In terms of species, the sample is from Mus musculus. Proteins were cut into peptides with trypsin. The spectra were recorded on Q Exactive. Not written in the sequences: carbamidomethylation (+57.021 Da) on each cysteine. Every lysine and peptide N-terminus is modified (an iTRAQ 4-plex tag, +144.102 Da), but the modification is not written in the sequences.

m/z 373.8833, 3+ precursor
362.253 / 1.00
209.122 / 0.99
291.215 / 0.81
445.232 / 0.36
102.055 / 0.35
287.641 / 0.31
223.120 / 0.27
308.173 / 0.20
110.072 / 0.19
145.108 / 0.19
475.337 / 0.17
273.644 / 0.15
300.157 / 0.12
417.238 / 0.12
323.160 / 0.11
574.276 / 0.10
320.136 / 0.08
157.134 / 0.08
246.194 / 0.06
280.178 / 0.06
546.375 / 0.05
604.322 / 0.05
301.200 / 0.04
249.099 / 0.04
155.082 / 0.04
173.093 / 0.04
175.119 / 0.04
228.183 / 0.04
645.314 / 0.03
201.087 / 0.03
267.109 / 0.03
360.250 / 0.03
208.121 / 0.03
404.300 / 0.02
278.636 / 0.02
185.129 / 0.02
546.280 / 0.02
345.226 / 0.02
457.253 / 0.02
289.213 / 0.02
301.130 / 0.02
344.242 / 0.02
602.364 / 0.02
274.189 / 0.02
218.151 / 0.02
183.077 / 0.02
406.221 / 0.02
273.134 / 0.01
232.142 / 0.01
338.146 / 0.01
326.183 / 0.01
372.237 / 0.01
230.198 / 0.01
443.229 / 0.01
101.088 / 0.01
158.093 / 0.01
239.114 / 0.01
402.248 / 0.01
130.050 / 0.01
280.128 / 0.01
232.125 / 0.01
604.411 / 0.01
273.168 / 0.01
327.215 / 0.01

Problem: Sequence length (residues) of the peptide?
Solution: 7 residues long.

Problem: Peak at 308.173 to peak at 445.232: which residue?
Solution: The observed gap, 137.059, agrees with the residue mass of histidine (H), 137.059.

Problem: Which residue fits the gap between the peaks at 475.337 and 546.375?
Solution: The gap comes to 71.038. The residue that fits is alanine (A), residue mass 71.037.

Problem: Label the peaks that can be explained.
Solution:
mz,ion
291.215,y1 +K
362.253,y2 +A
475.337,y3 +L
546.375,y4 +A
308.173,b1 +Y
445.232,b2 +H
223.120,b2^2+
574.276,b3 +E
287.641,b3^2+
645.314,b4 +A
323.160,b4^2+
274.189,y1-17
344.242,y2-18
345.226,y2-17
278.636,b3-18^2+
280.178,a1
417.238,a2
546.280,a3
157.134,int AL-28
173.093,int EA-28
183.077,int EA-18
185.129,int AL
201.087,int EA
239.114,int HE-28
249.099,int HE-18
267.109,int HE
320.136,int HEA-18
338.146,int HEA
102.055,imm E
110.072,imm H
145.108,whole tag

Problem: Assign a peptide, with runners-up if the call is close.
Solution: YHEALAK
Match confidence: 99%

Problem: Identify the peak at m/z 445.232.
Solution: m/z 445.232 corresponds to b2, i.e. the first 2 residues (YH), charge 1+.

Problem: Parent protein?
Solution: Superoxide dismutase [Mn], mitochondrial (Sod2, P09671), residues 69 to 75.

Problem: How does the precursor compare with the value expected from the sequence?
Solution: Calculated m/z 373.8849 implies an error of -4.2 ppm.

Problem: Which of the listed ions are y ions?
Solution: y1, y2, y3 and y4.